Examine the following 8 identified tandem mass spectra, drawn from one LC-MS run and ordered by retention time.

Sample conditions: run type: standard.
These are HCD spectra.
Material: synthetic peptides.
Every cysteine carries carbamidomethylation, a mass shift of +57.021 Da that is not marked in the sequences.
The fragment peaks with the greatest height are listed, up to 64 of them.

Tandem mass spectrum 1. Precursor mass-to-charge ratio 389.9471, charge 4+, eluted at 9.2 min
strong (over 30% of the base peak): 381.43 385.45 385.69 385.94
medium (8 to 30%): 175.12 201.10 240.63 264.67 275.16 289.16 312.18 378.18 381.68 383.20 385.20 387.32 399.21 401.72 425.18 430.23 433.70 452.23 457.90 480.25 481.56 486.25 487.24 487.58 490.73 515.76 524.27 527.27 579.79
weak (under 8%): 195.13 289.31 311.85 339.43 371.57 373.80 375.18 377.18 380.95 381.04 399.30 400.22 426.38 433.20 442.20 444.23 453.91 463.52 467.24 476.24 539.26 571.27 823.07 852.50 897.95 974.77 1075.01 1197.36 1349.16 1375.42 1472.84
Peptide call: PERPPPQGGNQSHR
Certainty: 99%
Peak identities:
ion	m/z
y1	175.12
b4++	240.63
b5++	289.16
y2	312.18
y7++	378.18
b3	383.20
parent-H2O++++	385.45
parent-NH3++++	385.69
parent-NH3++++ iso1	385.94
y3	399.21
b7++	401.72
b8++	430.23
y8-H2O++	433.20
y8-NH3++	433.70
y8++	442.20
y12+++	444.23
b4	480.25
y13+++	487.24
y13+++ iso1	487.58
y9++	490.73
b10++	515.76
y4	527.27
y10++	539.26
b11-NH3++	571.27
b11++	579.79

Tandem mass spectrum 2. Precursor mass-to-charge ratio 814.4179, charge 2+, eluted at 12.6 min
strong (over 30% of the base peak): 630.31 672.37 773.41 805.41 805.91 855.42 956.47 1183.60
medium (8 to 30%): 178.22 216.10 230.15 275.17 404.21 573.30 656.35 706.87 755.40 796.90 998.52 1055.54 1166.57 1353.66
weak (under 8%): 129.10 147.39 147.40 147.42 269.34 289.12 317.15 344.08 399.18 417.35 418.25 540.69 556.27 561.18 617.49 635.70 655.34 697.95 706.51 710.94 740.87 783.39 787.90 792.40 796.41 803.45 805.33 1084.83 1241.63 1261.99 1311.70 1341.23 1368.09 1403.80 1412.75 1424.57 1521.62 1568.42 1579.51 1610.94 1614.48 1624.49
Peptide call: NTTKQVTPQPEEQK
Certainty: 99%
Peak identities:
ion	m/z
y1-H2O	129.10
b2	216.10
internal TK	230.15
y2	275.17
b3	317.15
y3	404.21
b5-NH3	556.27
b5	573.30
y5	630.31
b6-NH3	655.34
y11++	656.35
b6	672.37
y12++	706.87
b7-H2O	755.40
b7	773.41
parent-H2O++	805.41
parent-NH3++	805.91
y7	855.42
y8	956.47
b9	998.52
y9	1055.54
y10-NH3	1166.57
y10	1183.60
b12	1353.66
y12	1412.75

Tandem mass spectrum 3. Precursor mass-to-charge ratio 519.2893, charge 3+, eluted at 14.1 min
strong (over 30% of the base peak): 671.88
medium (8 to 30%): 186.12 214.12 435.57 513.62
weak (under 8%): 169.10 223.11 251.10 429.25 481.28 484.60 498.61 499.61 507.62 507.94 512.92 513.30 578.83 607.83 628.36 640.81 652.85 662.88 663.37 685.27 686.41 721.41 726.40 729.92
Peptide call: NVSVETRNVKPQGK
Certainty: 90%
Peak identities:
ion	m/z
a2	186.12
b2	214.12
y4	429.25
y13+++	481.28
parent-NH3+++	513.62
y10++	578.83
y11++	628.36
y12-H2O++	662.88
y12-NH3++	663.37
y12++	671.88
y13++	721.41

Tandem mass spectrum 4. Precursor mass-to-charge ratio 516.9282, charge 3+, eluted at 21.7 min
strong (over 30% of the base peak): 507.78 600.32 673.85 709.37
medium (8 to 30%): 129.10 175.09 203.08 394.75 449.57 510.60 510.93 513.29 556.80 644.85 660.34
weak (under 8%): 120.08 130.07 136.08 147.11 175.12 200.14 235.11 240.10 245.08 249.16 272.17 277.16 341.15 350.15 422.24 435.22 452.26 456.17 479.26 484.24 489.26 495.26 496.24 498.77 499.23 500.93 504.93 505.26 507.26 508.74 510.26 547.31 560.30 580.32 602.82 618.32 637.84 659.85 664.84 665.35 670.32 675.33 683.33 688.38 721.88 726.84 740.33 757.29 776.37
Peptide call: MAFSSGSALTRHQR
Certainty: 90%
Peak identities:
ion	m/z
F immonium	120.08
a2	175.09
y1	175.12
b2	203.08
internal FS	235.11
b3	350.15
y12+++	449.57
parent-H2O+++	510.93
y9++	513.29
y10++	556.80
y11++	600.32
y12-H2O++	664.84
y12++	673.85
y13++	709.37

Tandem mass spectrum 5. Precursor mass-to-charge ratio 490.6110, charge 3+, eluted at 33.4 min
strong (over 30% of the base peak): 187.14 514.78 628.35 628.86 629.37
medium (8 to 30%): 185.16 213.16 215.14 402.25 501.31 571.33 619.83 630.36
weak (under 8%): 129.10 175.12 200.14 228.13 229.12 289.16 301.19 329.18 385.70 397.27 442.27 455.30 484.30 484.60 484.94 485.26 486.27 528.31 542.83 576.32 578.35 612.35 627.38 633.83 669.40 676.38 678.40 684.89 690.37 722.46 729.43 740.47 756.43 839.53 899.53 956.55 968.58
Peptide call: TLNLGGNALDRVAR
Certainty: 99%
Peak identities:
ion	m/z
y1	175.12
a2	187.14
internal LN-CO	200.14
b2	215.14
internal LN	228.13
internal LD	229.12
a3	301.19
b3	329.18
b4	442.27
y4-NH3	484.30
parent-H2O+++	484.60
parent-NH3+++	484.94
y9++	486.27
y10++	514.78
y11++	571.33
y12-NH3++	619.83
y12++	628.35
y13-NH3++	676.38
y13++	684.89

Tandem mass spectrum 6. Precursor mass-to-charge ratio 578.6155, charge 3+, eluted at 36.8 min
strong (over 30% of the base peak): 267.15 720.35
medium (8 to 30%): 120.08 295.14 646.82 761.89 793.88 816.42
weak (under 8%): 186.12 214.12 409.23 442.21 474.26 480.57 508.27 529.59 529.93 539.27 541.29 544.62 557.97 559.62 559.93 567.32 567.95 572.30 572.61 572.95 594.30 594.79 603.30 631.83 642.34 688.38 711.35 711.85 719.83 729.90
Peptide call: FFFSQMETNKEAVR
Certainty: 99%
Peak identities:
ion	m/z
F immonium	120.08
a2	267.15
b2	295.14
y7++	409.23
b3	442.21
y12+++	480.57
y13+++	529.59
y13+++ iso1	529.93
y9++	539.27
parent-H2O+++	572.61
parent-NH3+++	572.95
y10-H2O++	594.30
y10-NH3++	594.79
y10++	603.30
y11++	646.82
y12-H2O++	711.35
y12-H2O++ iso1	711.85
y12++	720.35
y13++	793.88

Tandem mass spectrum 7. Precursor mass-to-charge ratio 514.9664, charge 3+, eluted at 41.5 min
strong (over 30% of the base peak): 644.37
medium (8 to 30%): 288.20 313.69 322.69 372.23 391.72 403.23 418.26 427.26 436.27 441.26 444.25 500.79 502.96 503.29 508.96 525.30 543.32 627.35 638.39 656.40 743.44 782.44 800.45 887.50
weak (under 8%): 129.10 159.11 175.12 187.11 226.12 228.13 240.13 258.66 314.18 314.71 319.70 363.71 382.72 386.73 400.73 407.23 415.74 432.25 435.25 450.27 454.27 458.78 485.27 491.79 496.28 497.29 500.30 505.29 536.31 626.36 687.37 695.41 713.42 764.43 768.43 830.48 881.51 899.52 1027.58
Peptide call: EKTLALGSVQLDLR
Certainty: 99%
Peak identities:
ion	m/z
internal SV-CO	159.11
y1	175.12
internal SV	187.11
internal VQ	228.13
b2-H2O	240.13
y4++	258.66
y2	288.20
y5-H2O++	313.69
b6-H2O++	319.70
y5++	322.69
y6-NH3++	363.71
y6++	372.23
b8-H2O++	391.72
b8++	400.73
y3	403.23
y7-NH3++	407.23
y7++	415.74
y8-H2O++	435.25
b9-H2O++	441.26
y8++	444.25
b9++	450.27
b4-H2O	454.27
y9-H2O++	491.79
y9++	500.79
b10-H2O++	505.29
parent-H2O+++	508.96
b5-H2O	525.30
y10++	536.31
b5	543.32
y5-H2O	626.36
y5-NH3	627.35
b6-H2O	638.39
y5	644.37
b6	656.40
b7-H2O	695.41
b7	713.42
y6	743.44
b8-H2O	782.44
b8	800.45
y7	830.48
b9-H2O	881.51
y8	887.50
b9	899.52
b10	1027.58

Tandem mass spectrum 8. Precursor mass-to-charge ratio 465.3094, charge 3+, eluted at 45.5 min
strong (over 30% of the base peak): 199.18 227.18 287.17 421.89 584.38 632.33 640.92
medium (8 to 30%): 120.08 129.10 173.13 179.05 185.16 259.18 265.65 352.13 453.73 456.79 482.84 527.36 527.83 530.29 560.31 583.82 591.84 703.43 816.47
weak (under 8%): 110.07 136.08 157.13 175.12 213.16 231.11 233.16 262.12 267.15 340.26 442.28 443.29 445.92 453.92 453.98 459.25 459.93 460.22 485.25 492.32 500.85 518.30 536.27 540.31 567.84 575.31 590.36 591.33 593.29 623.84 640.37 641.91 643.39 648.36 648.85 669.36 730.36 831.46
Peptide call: ILIAVLKIPSAAGK
Certainty: 90%
Peak identities:
ion	m/z
y1-H2O	129.10
a2	199.18
b2	227.18
y6++	265.65
b3	340.26
y10++	492.32
y11++	527.83
y6	530.29
y12++	584.38
y13++	640.92
y7	643.39